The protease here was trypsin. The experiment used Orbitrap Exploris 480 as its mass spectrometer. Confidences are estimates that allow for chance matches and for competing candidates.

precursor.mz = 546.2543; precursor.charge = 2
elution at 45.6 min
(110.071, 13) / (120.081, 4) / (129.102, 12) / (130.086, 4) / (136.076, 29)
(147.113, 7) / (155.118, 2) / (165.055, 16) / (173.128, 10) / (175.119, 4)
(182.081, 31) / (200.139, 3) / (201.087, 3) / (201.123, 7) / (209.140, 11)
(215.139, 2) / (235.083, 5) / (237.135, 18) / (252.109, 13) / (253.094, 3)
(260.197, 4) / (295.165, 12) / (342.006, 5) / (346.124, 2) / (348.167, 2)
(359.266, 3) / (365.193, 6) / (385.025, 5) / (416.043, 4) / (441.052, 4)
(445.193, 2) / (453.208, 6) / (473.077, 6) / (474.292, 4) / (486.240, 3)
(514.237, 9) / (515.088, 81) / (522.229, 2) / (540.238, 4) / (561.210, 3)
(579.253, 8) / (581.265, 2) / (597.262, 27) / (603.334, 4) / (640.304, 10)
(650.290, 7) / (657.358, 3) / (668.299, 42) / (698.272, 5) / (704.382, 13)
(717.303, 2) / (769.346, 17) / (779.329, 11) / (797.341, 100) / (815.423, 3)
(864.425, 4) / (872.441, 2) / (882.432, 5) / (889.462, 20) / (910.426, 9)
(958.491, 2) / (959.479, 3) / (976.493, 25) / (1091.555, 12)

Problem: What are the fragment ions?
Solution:
182.081 y1
295.165 y2
237.135 b2
453.208 b4
540.238 b5
597.262 b6
668.299 b7
797.341 b8
910.426 b9
522.229 b5-H2O
579.253 b6-H2O
650.290 b7-H2O
779.329 b8-H2O
209.140 a2
640.304 a7
769.346 a8
882.432 a9
201.087 internal-AE
110.071 imm(H)
136.076 imm(Y)

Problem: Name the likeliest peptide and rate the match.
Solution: HVSESGAELY
Estimated confidence: 99%

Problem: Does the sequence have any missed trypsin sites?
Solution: It has none.

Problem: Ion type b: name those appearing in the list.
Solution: b2, b4, b5, b6, b7, b8 and b9.